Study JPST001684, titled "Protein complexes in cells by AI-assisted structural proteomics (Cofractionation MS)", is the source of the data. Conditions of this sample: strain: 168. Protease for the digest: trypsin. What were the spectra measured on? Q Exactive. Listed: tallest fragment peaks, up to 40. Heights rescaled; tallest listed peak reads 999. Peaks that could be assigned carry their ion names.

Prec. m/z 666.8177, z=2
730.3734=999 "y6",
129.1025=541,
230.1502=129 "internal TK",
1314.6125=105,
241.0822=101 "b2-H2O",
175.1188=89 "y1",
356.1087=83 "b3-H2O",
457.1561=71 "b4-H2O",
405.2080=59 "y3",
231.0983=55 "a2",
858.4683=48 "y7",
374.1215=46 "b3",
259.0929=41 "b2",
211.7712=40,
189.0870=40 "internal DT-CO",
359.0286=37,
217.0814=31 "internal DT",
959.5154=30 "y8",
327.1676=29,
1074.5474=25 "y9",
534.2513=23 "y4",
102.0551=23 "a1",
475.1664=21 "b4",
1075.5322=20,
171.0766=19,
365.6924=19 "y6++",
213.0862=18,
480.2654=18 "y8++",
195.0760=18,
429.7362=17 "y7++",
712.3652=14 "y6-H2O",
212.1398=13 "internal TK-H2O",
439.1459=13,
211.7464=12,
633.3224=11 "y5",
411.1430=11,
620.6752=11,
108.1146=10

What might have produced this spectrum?
EEDTKPVETER
Confidence in the match: almost certain
Next best: none

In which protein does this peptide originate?
Phenylalanine--tRNA ligase beta subunit (pheT, P17922), residues 589 to 599.